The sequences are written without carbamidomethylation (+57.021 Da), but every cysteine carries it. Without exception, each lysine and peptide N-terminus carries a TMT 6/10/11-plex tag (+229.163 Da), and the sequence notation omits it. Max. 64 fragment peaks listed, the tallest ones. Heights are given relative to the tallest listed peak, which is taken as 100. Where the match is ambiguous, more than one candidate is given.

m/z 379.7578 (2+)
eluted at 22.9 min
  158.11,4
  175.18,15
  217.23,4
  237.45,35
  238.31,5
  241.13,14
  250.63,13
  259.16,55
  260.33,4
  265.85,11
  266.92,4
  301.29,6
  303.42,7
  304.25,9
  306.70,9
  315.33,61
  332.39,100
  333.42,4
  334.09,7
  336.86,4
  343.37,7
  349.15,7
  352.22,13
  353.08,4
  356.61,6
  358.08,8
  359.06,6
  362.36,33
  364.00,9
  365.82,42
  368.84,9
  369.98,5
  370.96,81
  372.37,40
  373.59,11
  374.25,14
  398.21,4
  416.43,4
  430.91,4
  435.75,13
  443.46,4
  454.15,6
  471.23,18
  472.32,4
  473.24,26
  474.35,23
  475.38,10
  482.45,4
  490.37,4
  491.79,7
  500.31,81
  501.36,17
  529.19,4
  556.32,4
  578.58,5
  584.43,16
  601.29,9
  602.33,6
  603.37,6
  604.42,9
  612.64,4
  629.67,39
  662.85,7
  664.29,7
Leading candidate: no peptide assigned
Measured neutral mass: 757.501 Da

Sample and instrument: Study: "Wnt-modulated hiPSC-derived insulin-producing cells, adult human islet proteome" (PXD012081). Source organism: Homo sapiens. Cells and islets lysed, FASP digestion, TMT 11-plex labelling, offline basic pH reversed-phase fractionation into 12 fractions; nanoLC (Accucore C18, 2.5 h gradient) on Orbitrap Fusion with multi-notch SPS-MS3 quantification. Recorded for this sample: run type: fraction series; material: hiPSC-derived pancreatic endocrine cells and adult pancreatic islets (mixed in TMT pool); extract: basic pH reversed-phase peptide fraction. Digested with trypsin. The spectra come from Orbitrap Fusion, and fragmentation was by CID. Fragment masses are of low resolution, good to about 0.5 m/z.